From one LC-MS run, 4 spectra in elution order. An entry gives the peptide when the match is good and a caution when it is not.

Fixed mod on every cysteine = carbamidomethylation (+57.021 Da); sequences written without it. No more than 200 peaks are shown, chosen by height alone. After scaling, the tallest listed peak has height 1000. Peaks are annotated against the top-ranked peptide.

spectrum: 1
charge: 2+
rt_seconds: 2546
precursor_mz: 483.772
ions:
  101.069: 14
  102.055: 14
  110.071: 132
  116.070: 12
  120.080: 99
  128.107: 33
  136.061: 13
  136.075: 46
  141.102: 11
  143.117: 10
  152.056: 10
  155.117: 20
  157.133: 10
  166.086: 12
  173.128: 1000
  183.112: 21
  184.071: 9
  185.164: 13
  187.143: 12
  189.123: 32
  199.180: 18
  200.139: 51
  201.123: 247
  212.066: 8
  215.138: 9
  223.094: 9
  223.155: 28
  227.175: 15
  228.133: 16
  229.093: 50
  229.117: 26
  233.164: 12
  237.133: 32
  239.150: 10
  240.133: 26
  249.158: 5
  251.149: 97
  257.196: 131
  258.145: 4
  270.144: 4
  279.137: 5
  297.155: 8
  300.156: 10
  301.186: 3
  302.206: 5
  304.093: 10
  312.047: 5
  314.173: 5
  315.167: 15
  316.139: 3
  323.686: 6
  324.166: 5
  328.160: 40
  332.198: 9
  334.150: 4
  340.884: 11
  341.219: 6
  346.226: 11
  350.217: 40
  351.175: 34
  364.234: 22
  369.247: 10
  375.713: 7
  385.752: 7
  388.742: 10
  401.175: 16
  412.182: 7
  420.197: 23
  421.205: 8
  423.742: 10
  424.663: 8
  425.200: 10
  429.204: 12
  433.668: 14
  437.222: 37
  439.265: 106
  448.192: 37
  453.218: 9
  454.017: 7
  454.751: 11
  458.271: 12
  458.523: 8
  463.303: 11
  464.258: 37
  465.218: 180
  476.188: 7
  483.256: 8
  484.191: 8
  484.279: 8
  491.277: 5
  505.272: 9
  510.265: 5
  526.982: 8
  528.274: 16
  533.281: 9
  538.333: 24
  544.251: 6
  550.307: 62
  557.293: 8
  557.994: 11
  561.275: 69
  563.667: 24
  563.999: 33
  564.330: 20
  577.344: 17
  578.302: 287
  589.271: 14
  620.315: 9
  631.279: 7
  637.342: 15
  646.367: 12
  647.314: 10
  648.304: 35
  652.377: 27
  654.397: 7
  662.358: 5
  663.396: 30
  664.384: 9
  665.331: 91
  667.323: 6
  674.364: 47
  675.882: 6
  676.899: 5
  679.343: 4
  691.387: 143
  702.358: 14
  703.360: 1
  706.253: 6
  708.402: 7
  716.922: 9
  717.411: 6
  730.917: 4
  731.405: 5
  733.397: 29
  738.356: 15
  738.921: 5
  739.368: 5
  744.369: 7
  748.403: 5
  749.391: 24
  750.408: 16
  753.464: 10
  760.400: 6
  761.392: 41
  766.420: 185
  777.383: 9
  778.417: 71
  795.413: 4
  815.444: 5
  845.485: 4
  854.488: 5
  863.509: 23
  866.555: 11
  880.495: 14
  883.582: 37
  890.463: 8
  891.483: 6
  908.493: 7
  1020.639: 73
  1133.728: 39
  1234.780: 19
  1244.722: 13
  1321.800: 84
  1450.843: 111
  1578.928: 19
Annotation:
- 110.071: imm H
- 173.128: a2
- 183.112: b2-H2O
- 189.123: y2
- 199.180: int(LI-CO)
- 201.123: b2
- 223.155: int(HL-CO)
- 227.175: int(LI)
- 229.093: int(NN)
- 237.133: int(VH)
- 251.149: int(HL)
- 297.155: b3-H2O
- 302.206: y3
- 315.167: b3
- 324.166: b6-H2O++
- 328.160: int(NNV)
- 350.217: int(VHL)
- 351.175: int(NVH)
- 364.234: int(HLI)
- 412.182: b4-NH3
- 429.204: b4
- 439.265: y4
- 463.303: int(VHLI)
- 464.258: int(NVHL)
- 465.218: int(NNVH)
- 510.265: b5-H2O
- 528.274: b5
- 538.333: y5
- 637.342: a6
- 647.314: b6-H2O
- 648.304: b6-NH3
- 652.377: y6
- 665.331: b6
- 749.391: y7-NH3
- 760.400: b7-H2O
- 761.392: b7-NH3
- 766.420: y7
- 778.417: b7
Assignment: SLNNVHLIG (probable, 95%)
Matched intensity: 52% | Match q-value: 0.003
Another precursor seems to contribute: NIQKESTLHLVLRLRGG, 4+, precursor 484.29. Ions: b2 228.133, y8 883.582, y9 1020.639, y10 1133.728, y12 1321.800, y13 1450.843, y14 1578.928

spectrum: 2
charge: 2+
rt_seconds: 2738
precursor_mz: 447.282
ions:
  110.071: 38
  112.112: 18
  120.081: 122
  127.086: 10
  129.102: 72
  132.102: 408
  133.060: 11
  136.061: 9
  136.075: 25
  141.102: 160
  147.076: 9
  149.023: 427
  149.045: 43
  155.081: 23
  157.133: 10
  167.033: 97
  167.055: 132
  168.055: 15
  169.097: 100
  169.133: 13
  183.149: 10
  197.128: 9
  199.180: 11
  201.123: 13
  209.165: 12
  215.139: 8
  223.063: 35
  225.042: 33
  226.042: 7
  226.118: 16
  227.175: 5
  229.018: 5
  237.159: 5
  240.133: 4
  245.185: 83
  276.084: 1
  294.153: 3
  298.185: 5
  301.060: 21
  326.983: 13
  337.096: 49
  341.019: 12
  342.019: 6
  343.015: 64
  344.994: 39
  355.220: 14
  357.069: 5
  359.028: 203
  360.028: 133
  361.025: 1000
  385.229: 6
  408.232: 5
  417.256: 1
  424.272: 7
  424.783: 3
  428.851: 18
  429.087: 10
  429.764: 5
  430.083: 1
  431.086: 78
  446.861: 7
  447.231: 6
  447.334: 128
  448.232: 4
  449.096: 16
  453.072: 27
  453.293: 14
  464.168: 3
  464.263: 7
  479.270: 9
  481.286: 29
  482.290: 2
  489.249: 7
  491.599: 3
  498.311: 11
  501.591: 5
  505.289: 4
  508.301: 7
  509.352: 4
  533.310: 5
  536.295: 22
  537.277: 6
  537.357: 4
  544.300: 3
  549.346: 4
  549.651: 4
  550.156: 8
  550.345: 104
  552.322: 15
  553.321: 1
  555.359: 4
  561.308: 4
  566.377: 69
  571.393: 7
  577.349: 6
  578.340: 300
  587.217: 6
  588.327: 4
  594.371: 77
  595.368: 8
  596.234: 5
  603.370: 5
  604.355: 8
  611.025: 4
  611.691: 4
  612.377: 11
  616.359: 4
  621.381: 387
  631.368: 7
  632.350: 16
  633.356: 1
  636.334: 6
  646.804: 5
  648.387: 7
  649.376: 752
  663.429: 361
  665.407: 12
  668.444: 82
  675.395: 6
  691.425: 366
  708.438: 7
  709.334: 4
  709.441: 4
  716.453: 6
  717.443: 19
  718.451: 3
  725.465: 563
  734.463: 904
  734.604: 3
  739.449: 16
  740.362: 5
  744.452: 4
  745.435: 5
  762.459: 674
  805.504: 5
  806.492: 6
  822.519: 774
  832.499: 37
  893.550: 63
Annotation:
- 132.102: y1
- 141.102: a2
- 169.097: b2
- 226.118: b3
- 227.175: y2-H2O
- 245.185: y2
- 408.232: int(PGPR)
- 479.270: b5
- 508.301: a6
- 536.295: b6
- 571.393: y5
- 578.340: int(PGPRGL)
- 621.381: a7
- 631.368: b7-H2O
- 632.350: b7-NH3
- 633.356: b7-NH3 isotope
- 649.376: b7
- 668.444: y6
- 708.438: y7-NH3
- 709.441: y7-NH3 isotope
- 725.465: y7
- 734.463: a8
- 744.452: b8-H2O
- 745.435: b8-NH3
- 762.459: b8
- 822.519: y8
- 893.550: parent
Assignment: APGPRGLII (probable, 95%)
Matched intensity: 55% | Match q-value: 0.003

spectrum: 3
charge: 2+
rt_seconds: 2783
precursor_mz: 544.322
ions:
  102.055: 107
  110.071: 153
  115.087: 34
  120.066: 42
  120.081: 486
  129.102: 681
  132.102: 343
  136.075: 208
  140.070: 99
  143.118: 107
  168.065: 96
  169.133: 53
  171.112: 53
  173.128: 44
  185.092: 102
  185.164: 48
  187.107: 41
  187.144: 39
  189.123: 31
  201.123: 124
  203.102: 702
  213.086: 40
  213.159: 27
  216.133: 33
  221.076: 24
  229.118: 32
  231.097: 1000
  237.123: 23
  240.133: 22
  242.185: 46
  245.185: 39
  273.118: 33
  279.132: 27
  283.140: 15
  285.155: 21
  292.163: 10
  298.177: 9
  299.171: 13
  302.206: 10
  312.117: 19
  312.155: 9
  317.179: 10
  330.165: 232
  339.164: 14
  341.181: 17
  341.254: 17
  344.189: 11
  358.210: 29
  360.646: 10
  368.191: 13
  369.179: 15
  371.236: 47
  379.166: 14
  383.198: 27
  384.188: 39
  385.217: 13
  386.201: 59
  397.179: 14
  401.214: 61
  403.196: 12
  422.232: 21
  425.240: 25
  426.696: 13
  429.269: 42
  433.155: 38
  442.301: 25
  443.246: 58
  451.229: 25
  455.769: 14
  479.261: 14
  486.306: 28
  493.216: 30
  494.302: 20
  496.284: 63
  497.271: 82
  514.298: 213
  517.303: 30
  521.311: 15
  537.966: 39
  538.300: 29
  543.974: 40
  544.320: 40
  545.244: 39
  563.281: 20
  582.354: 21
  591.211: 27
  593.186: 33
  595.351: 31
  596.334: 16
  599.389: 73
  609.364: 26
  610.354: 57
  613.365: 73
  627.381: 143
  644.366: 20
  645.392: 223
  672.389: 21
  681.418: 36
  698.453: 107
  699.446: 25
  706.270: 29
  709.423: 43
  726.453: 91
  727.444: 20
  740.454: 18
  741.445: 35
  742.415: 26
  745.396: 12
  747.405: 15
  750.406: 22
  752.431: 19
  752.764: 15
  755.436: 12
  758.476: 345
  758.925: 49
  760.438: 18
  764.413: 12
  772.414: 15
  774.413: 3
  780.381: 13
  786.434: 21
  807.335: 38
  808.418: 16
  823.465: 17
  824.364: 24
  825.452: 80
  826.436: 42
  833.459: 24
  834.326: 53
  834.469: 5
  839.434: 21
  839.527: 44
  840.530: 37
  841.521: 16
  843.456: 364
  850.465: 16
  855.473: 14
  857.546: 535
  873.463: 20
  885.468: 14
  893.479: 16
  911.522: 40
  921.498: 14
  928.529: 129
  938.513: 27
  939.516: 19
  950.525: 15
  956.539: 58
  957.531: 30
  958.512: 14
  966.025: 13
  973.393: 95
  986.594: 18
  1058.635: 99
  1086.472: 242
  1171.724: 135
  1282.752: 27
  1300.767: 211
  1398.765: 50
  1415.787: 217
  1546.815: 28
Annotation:
- 102.055: imm E
- 132.102: y1
- 143.118: int(GL-CO)
- 171.112: int(GL)
- 185.164: int(VL-CO)
- 201.123: int(EV-CO)
- 203.102: a2
- 213.086: b2-H2O
- 213.159: int(VL)
- 229.118: int(EV)
- 231.097: b2
- 242.185: int(LK)
- 245.185: y2
- 273.118: int(TNG)
- 285.155: int(NGL)
- 302.206: y3
- 312.155: b3-H2O
- 330.165: b3
- 341.254: int(VLK)
- 386.201: int(TNGL)
- 401.214: int(KTNG)
- 422.232: b8++
- 425.240: b4-H2O
- 442.301: int(VLKT)
- 443.246: b4
- 517.303: y5
- 544.320: parent++
- 627.381: y6-H2O
- 645.392: y6
- 672.389: b6
- 741.445: y7-NH3
- 758.476: y7
- 786.434: b7
- 825.452: b8-H2O
- 826.436: b8-NH3
- 839.527: y8-H2O
- 840.530: y8-H2O isotope
- 843.456: b8
- 857.546: y8
- 956.539: b9
- 986.594: y9
Assignment: TEVLKTNGLL (secure, 99%)
Matched intensity: 47% | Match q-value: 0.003

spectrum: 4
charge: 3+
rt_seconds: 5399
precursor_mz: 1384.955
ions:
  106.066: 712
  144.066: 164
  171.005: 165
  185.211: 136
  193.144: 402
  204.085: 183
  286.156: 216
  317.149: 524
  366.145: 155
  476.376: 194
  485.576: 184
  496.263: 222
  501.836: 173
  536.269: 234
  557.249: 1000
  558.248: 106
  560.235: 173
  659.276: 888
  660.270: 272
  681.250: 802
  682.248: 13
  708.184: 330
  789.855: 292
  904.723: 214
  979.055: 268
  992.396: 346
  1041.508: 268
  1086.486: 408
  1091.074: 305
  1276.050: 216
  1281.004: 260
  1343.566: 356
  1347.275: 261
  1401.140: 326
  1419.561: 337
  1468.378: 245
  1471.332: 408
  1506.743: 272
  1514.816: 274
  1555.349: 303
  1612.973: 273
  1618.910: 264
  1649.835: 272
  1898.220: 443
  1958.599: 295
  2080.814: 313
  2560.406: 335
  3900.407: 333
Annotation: none made
Assignment: no reliable match

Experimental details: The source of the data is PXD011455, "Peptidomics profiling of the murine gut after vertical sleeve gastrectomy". The specimen is from Mus musculus. The study asks whether raised plasma GLP-1 and PYY after bariatric surgery come from changes in gut hormone production. Peptides were profiled in stomach, intestinal regions and pancreas of mice after vertical sleeve gastrectomy or sham surgery. Tissue homogenised in 6M guanidine HCl, proteins precipitated with 80% acetonitrile, HLB micro-elution SPE, reduction and alkylation; nano and normal flow LC-MS/MS on Ultimate 3000 with Q Exactive Plus, data-dependent acquisition, intact peptide search. Recorded for this sample: extract: 80% acetonitrile supernatant, HLB solid phase extraction, reduced and alkylated peptides. The peptides were analyzed without enzymatic digestion.